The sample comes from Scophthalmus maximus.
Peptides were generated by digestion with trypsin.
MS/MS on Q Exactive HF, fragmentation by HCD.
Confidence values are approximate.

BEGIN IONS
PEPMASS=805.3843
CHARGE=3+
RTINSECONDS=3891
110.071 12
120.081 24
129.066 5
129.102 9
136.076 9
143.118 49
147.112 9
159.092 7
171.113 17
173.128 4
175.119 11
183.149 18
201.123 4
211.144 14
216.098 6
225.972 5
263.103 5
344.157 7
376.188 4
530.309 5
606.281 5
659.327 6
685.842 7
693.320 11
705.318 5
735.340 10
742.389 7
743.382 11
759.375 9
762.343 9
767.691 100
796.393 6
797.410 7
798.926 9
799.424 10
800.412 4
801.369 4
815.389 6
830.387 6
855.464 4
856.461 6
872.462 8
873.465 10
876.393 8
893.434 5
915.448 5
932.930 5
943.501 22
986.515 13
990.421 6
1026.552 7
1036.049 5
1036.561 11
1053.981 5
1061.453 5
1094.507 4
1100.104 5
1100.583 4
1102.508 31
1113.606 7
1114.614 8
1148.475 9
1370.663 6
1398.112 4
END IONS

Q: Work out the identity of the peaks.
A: y1 +R 175.119; y6 606.281; y7 +S 693.320; y8 +H 830.387; y9 +C(+57.02) 990.421; y10 +A 1061.453; y11 +S 1148.475; y14^2+ +DFL 762.343; y16^2+ +LD 876.393; y17^2+ +L 932.930; y19^2+ +NQ 1053.981; y20^2+ +P 1102.508; y20^3+ 735.340; y21^3+ +P 767.691; b2 +IP 211.144; a2 183.149; internal GSA 216.098; internal DFL 376.188; imm H 110.071; imm F 120.081

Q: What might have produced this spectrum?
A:
  IPPNQLLDDFLSAC(+57.02)HSSGSAER | 99%